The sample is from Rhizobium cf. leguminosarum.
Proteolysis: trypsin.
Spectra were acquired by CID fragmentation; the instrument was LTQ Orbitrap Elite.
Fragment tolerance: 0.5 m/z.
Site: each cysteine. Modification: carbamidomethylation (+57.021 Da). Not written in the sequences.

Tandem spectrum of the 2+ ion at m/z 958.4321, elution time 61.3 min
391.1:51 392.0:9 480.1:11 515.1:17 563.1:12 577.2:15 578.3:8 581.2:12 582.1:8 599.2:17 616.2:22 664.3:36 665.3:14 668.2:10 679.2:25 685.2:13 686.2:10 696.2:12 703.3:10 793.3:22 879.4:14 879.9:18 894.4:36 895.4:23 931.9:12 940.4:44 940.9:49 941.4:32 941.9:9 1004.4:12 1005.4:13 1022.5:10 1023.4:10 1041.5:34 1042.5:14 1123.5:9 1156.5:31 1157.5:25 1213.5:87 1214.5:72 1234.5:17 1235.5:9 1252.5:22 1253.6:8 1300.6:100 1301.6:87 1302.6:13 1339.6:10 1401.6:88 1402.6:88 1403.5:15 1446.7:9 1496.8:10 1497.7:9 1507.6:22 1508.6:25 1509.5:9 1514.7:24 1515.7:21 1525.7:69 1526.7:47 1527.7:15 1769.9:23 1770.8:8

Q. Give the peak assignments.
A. y3 = 391.1; y3 M+1 = 392.0; y5 = 577.2; b6-NH3 = 599.2; b6 = 616.2; y6 = 664.3; y6 M+1 = 665.3; b7 = 703.3; y7 = 793.3; y16²⁺ = 879.9; y8 = 894.4; y8 M+1 = 895.4; b10-H2O = 1004.4; b10-NH3 = 1005.4; b10 = 1022.5; y9 = 1041.5; y9 M+1 = 1042.5; b11 = 1123.5; y10 = 1156.5; y10 M+1 = 1157.5; y11 = 1213.5; y11 M+1 = 1214.5; b12-H2O = 1234.5; b12 = 1252.5; b12 M+1 = 1253.6; y12 = 1300.6; y12 M+1 = 1301.6; b13 = 1339.6; y13 = 1401.6; y13 M+1 = 1402.6; y14-H2O = 1496.8; b15-H2O = 1507.6; b15-NH3 = 1508.6; b15-NH3 M+1 = 1509.5; y14 = 1514.7; y14 M+1 = 1515.7; b15 = 1525.7; b15 M+1 = 1526.7; b17 = 1769.9; b17 M+1 = 1770.8

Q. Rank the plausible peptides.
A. SANELTSGDFTESGEPFK
Probability correct: 99%

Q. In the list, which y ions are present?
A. y3, y5, y6, y7, y8, y9, y10, y11, y12, y13, y14 and y16.

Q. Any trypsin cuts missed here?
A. It has none.

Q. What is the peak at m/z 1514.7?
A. Peak at m/z 1514.7, assigned y14: the last 14 residues (LTSGDFTESGEPFK), charge 1+.

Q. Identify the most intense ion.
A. The peak at m/z 1300.6 comes from y12, that is, the last 12 residues (SGDFTESGEPFK), charge 1+.